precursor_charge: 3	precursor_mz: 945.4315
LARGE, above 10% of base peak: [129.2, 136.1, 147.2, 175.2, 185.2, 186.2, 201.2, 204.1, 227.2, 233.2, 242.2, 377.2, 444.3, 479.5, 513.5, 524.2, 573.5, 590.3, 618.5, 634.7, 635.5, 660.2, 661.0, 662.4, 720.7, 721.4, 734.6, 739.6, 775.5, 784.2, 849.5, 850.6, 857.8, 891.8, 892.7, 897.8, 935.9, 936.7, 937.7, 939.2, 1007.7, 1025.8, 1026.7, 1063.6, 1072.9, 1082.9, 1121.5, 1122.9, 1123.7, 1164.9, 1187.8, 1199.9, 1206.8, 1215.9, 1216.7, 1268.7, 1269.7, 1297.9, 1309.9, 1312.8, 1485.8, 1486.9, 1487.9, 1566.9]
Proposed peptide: SGPYGQTFRPDNFVFGQSGAGNNW(diox)AK
Certainty: very likely
Next best: -
Mods: dioxidation on W24
Elemental formula: C126H176N36O40
Error: -4.2 ppm
Explained intensity: 44%
Bond coverage: 12 of 25
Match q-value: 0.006
Annotated peaks: [(129.2, "y1-H2O"), (136.1, "immonium Y"), (147.2, "y1"), (201.2, "y2-NH3"), (242.2, "b3"), (377.2, "a4"), (444.3, "b5-H2O"), (590.3, "b6"), (661.0, "b12++"), (721.4, "y6"), (734.6, "b13++"), (784.2, "b14++"), (849.5, "y8"), (850.6, "y8 isotope"), (857.8, "b15++"), (897.8, "y24+++"), (1063.6, "a10 or y19-H2O++"), (1072.9, "y19++"), (1121.5, "y11"), (1122.9, "y20++"), (1206.8, "y22-H2O++ or b11"), (1215.9, "y22++"), (1268.7, "y12"), (1269.7, "y12 isotope"), (1566.9, "b14")]

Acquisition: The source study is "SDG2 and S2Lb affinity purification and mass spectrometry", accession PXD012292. The sample is from Arabidopsis thaliana. Sample conditions: material: seedlings; time: 10 days old. Peptides were generated by digestion with trypsin. Measurements were performed with Orbitrap Fusion as the instrument. Fragments were measured at unit resolution, so match them within 0.5 m/z.